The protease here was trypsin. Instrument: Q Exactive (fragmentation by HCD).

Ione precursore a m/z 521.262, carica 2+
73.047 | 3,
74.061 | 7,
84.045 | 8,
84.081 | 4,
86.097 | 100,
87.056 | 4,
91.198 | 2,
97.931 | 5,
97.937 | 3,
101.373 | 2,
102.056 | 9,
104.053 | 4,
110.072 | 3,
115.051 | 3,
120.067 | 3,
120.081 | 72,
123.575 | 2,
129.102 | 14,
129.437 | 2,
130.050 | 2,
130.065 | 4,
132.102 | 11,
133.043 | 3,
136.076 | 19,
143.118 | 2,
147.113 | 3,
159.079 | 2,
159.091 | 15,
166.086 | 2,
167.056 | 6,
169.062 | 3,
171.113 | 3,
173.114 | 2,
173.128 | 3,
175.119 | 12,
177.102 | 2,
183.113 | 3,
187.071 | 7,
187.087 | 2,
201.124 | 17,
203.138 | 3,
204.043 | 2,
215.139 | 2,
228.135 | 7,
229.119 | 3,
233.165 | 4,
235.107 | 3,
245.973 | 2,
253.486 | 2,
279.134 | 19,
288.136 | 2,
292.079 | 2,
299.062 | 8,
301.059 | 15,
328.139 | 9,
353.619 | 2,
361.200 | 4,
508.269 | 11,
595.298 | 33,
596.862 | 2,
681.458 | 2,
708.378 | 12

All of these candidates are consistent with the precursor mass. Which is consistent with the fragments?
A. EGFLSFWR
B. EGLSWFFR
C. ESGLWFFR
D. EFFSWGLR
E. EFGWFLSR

A. Matching the b and y ions to the spectrum gives 6 for A, 2 for B, 1 for C, 1 for D and 2 for E.

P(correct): 99%
Ions assigned:
86.10 → imm L/I
120.08 → imm F
595.30 → y4
201.12 → internal-LS
159.09 → imm W
175.12 → y1
708.38 → y5
508.27 → y3
102.06 → a1
84.05 → imm E-18
187.07 → b2
361.20 → y2
173.13 → internal-LS-28
235.11 → internal-SF
169.06 → b2-18
183.11 → internal-LS-18
159.08 → a2